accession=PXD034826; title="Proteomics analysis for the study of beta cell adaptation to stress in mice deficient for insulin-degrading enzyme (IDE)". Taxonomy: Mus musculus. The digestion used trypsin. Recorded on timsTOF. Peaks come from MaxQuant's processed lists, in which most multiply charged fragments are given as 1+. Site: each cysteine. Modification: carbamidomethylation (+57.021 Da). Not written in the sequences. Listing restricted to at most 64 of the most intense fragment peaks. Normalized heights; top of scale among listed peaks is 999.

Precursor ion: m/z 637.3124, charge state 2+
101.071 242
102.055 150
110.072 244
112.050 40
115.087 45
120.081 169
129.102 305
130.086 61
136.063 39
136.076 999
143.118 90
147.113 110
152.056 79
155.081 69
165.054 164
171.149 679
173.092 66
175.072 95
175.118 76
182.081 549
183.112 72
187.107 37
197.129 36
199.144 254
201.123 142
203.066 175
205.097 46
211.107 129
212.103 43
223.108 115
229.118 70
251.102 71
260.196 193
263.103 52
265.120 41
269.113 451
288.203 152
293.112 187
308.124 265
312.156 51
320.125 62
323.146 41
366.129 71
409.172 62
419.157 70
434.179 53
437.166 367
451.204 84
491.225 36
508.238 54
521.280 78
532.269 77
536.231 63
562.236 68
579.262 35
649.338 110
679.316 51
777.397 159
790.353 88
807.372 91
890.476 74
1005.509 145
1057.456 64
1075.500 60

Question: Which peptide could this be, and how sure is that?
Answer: VVQGHQQLDSY
Assignment confidence: 99%
Could also be: none

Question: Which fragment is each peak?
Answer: 182.081: y1 | 269.113: y2 | 199.144: b2 | 521.280: b5 | 649.338: b6 | 777.397: b7 | 890.476: b8 | 1005.509: b9 | 251.102: y2-H2O | 366.129: y3-H2O | 1057.456: y9-H2O | 579.262: y10-NH3++ | 171.149: a2 | 175.072: DS-CO internal | 201.123: LD-CO internal | 203.066: DS internal | 229.118: LD internal | 323.146: QGH internal | 451.204: QGHQ internal | 101.071: imm Q | 110.072: imm H | 136.076: imm Y

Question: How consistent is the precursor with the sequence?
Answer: With a calculated m/z of 637.3122, the error comes to +0.3 ppm.

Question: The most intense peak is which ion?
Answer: You are looking at imm Y at m/z 136.076, which corresponds to the immonium ion of tyrosine.